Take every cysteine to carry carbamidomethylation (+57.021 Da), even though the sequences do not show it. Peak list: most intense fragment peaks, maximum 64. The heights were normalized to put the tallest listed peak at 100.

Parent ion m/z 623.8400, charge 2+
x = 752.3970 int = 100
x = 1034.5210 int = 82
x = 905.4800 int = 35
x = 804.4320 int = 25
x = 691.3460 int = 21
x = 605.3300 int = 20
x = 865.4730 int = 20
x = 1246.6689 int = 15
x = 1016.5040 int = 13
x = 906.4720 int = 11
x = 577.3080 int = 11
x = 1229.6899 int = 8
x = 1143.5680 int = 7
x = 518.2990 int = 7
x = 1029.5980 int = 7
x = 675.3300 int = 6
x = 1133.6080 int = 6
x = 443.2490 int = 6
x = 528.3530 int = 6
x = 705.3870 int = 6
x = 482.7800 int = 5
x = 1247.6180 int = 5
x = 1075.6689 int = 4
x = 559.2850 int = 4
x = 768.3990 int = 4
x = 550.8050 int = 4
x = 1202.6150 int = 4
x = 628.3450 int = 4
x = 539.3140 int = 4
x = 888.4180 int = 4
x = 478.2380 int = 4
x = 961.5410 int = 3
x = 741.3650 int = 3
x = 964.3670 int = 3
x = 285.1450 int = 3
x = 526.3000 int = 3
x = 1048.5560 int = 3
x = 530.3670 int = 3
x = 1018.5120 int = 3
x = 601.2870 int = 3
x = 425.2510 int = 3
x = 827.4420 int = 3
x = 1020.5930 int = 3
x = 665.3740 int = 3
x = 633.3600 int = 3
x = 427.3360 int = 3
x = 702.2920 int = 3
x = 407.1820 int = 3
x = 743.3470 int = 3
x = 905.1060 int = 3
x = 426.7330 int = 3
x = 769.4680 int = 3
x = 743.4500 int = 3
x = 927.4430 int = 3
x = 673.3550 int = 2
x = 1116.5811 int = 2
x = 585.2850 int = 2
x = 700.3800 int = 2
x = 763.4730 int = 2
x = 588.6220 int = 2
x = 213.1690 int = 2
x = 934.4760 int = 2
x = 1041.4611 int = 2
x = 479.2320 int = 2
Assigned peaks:
478.2380	y4
577.3080	y5 +V
691.3460	y6 +N
804.4320	y7 +L
905.4800	y8 +T
1034.5210	y9 +E
1133.6080	y10 +V
443.2490	b4
559.2850	y5-H2O
1016.5040	y9-H2O
1116.5811	y10-NH3
1246.6689	precursor
Shortlist:
* LVETLNVAMEK, probability 0.99
Formula: C54H95N13O18S | Theoretical neutral mass: 1245.6639 Da | Precursor error: +1.3 ppm | Share of listed intensity explained: 41% | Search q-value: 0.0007 | Precursor neutral mass: 1245.665 Da

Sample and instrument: The origin of the sample is Phytophthora nicotianae. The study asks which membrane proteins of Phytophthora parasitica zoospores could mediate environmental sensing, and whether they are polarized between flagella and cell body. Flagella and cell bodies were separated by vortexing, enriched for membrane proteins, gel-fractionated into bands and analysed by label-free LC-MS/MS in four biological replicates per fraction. Sample conditions: material: zoospore flagella membrane fraction; time: zoospore stage; medium: V8 liquid medium, then 2% water agar for 7 days, zoospores released in water; extract: membrane-enriched (Mem-PER), SDS-PAGE gel band in-gel tryptic digest. The digestion used trypsin. Measurements were performed with timsTOF Pro as the instrument.